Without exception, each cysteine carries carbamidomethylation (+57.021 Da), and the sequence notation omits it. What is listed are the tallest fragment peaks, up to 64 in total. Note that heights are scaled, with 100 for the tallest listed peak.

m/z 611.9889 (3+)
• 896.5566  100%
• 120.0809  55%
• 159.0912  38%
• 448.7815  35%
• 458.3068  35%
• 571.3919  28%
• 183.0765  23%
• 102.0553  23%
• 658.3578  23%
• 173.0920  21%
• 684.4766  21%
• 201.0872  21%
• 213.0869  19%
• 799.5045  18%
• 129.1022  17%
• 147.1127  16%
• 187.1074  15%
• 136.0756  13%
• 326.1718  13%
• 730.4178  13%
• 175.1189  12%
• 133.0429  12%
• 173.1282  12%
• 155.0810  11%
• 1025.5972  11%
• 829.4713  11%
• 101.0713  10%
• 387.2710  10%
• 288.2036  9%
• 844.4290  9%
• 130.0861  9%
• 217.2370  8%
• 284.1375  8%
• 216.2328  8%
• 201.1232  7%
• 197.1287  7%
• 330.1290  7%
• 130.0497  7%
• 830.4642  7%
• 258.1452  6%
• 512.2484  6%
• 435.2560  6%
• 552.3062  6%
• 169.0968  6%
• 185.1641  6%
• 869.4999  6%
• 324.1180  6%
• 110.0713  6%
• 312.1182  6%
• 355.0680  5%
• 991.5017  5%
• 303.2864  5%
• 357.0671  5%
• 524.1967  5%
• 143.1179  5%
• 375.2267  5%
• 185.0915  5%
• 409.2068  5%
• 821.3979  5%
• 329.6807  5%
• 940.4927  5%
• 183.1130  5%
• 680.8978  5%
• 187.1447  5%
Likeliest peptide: QIQSLCFQVNNLLEK (0.60)
Precursor neutral mass: 1832.945 Da
Annotation:
• 896.5566  100% = ?
• 120.0809  55% = immonium F
• 159.0912  38% = ?
• 448.7815  35% = ?
• 458.3068  35% = ?
• 571.3919  28% = ?
• 183.0765  23% = ?
• 102.0553  23% = immonium E
• 658.3578  23% = ?
• 173.0920  21% = ?
• 684.4766  21% = ?
• 201.0872  21% = ?
• 213.0869  19% = ?
• 799.5045  18% = ?
• 129.1022  17% = y1-H2O
• 147.1127  16% = y1
• 187.1074  15% = ?
• 136.0756  13% = ?
• 326.1718  13% = ?
• 730.4178  13% = y6
• 175.1189  12% = ?
• 133.0429  12% = immonium C(cam)
• 173.1282  12% = ?
• 155.0810  11% = ?
• 1025.5972  11% = ?
• 829.4713  11% = y7
• 101.0713  10% = a1
• 387.2710  10% = ?
• 288.2036  9% = ?
• 844.4290  9% = y14-H2O++
• 130.0861  9% = y1-NH3
• 217.2370  8% = ?
• 284.1375  8% = ?
• 216.2328  8% = ?
• 201.1232  7% = ?
• 197.1287  7% = ?
• 330.1290  7% = ?
• 130.0497  7% = ?
• 830.4642  7% = ?
• 258.1452  6% = y2-H2O
• 512.2484  6% = ?
• 435.2560  6% = ?
• 552.3062  6% = b5-H2O
• 169.0968  6% = ?
• 185.1641  6% = ?
• 869.4999  6% = ?
• 324.1180  6% = ?
• 110.0713  6% = ?
• 312.1182  6% = ?
• 355.0680  5% = ?
• 991.5017  5% = ?
• 303.2864  5% = ?
• 357.0671  5% = ?
• 524.1967  5% = ?
• 143.1179  5% = ?
• 375.2267  5% = ?
• 185.0915  5% = ?
• 409.2068  5% = ?
• 821.3979  5% = ?
• 329.6807  5% = ?
• 940.4927  5% = y8-NH3
• 183.1130  5% = ?
• 680.8978  5% = ?
• 187.1447  5% = ?

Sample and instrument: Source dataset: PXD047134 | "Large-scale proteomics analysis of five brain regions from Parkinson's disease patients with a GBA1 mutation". The analysed material came from Homo sapiens. The protein sample was treated with trypsin for digestion. Instrument: Q Exactive HF; fragmentation: HCD.